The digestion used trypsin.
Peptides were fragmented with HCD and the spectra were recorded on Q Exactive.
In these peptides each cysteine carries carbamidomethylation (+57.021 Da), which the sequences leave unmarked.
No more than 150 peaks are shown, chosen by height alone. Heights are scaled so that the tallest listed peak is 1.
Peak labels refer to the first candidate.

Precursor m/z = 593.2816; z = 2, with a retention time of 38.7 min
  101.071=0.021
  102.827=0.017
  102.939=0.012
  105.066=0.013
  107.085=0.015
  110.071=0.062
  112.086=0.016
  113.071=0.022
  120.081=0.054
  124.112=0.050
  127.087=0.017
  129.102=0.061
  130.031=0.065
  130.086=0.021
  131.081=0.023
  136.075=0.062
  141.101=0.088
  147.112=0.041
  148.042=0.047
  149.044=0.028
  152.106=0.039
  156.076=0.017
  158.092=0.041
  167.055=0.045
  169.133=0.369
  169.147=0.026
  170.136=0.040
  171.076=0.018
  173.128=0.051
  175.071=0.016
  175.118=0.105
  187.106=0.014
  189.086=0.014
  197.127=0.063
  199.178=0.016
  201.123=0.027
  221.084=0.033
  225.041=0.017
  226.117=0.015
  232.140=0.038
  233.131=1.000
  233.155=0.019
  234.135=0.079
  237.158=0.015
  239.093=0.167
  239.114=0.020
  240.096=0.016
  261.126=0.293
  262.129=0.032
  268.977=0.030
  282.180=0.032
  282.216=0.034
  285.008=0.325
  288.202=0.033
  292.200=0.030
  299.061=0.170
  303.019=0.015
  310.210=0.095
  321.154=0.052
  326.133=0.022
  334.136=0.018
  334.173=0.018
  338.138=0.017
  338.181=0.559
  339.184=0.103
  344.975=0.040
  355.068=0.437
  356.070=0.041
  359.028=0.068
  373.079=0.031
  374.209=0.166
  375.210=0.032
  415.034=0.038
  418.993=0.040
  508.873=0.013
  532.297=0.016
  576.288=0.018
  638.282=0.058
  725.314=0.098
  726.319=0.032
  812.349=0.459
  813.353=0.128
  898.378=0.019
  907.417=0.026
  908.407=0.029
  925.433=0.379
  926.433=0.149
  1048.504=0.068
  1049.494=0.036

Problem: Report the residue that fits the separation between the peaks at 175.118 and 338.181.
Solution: With a residue mass of 163.063, tyrosine (Y) matches the gap of 163.063.

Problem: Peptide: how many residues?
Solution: The peptide is 10 residues long.

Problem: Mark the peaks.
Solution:
immonium R-NH3: 112.086
immonium Y: 136.075
y1-NH3: 158.092
internal IS-CO: 173.128
internal SS: 175.071
y1: 175.118
b2-CH4SO: 197.127
internal IS: 201.123
a2: 233.131
a2 M+1: 234.135
b2: 261.126
b2 M+1: 262.129
b3-CH4SO: 310.210
y2-NH3: 321.154
y2: 338.181
y2 M+1: 339.184
b3: 374.209
b3 M+1: 375.210
y5: 638.282
y6: 725.314
y6 M+1: 726.319
y7: 812.349
y7 M+1: 813.353
y8-H2O: 907.417
y8-NH3: 908.407
y8: 925.433
y8 M+1: 926.433

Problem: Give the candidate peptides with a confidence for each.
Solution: M[+15.9949]IISSANDYR
Confidence: confident, 99%
Competing matches: none close

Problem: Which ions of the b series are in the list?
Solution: b2 and b3.

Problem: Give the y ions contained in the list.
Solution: y1, y2, y5, y6, y7 and y8.

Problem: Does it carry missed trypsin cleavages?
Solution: There are none.